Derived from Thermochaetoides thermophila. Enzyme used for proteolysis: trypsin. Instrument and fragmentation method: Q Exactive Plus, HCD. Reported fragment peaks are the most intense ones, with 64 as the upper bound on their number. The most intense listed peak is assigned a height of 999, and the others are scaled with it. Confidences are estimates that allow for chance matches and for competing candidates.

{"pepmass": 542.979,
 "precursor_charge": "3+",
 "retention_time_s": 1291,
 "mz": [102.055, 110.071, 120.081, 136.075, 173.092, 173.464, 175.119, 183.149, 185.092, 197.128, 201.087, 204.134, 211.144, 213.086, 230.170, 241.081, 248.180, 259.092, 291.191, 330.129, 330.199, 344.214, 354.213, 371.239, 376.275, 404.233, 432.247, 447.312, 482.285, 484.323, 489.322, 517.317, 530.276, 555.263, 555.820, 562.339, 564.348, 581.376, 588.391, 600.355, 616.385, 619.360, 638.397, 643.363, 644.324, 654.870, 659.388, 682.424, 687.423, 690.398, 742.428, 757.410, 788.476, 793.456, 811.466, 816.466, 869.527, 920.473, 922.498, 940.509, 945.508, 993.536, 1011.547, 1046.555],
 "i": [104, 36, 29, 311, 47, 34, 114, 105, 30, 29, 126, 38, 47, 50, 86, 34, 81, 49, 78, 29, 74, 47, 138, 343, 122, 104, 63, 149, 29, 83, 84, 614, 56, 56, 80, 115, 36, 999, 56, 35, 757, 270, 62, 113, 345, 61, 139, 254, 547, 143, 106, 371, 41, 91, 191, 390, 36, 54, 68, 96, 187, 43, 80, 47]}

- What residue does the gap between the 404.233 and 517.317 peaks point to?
  Spacing 113.084 -> leucine or isoleucine (L/I), residue mass 113.084.

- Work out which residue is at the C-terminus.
  R (arginine).

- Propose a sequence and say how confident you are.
  [TMT6plex]-SSLVAEETPLPVR
Confidence in the match: 0.99
Runners-up: n/a

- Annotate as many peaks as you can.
  581.376 y5 | 616.385 b4 | 517.317 b3 | 687.423 b5 | 816.466 b6 | 371.239 y3 | 682.424 y6 | 811.466 y7 | 945.508 b7 | 354.213 y3-NH3 | 201.087 internal AE | 175.119 y1 | 183.149 internal PL-CO | 404.233 b2 | 102.055 imm. E | 940.509 y8 | 793.456 y7-H2O | 230.170 whole tag | 489.322 a3 | 484.323 y4 | 1011.547 y9 | 291.191 y5^2 | 922.498 y8-H2O | 588.391 a4 | 259.092 internal EE | 173.092 internal AE-CO | 211.144 internal PL | 1046.555 b8 | 993.536 y9-H2O | 564.348 y5-NH3 | 241.081 internal EE-H2O | 197.128 internal PV | 330.129 internal AEE

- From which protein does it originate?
  Deoxyhypusine hydroxylase (LIA1, G0S556, Chaetomium thermophilum), residues 16 to 28.

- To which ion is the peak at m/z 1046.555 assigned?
  Peak at m/z 1046.555, assigned b8: the first 8 residues (SSLVAEET), charge 1+.